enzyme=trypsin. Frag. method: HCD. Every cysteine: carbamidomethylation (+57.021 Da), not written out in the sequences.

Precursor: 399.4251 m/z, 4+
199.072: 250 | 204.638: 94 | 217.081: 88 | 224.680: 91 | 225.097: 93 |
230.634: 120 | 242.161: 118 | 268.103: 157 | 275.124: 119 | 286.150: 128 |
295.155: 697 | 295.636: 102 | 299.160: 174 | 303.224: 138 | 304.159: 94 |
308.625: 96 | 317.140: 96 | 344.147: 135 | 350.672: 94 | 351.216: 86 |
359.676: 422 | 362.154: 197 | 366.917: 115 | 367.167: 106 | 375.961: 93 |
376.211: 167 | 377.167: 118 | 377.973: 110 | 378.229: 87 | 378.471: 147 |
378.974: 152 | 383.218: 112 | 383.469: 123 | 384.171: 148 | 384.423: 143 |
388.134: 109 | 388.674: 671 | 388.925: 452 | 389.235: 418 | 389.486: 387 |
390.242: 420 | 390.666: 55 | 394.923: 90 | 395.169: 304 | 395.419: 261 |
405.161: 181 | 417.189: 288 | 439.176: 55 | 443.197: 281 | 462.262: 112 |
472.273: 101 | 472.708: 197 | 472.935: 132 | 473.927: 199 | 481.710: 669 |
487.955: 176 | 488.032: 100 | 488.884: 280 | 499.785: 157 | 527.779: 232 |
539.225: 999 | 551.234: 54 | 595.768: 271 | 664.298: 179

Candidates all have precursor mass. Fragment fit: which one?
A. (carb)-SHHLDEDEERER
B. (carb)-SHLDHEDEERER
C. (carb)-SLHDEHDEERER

(A)
Matched b and y ions stand at 15 for A, 13 for B and 8 for C.

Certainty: 99%
Peak annotations:
ion	m/z
y(8) 2+	539.225
y(4) 2+	295.155
y(7) 2+	481.710
y(5) 2+	359.676
p-NH3 4+	395.169
y(6) 2+	417.189
y(10) 3+	443.197
y(11) 3+	488.884
y(9) 2+	595.768
p-NH3 4+ isotope	395.419
y(7)-H2O 2+	472.708
b(3)	405.161
y(10) 2+	664.298
b(2)	268.103
y(2)-H2O	286.150
y(3) 2+	230.634
internal-HH	275.124
a(3)	377.167
y(11) 4+	366.917
y(11) 4+ isotope	367.167
b(5) 2+	317.140
y(2)	304.159
y(5)-H2O 2+	350.672
p-H2O 4+	394.923
b(7) 2+	439.176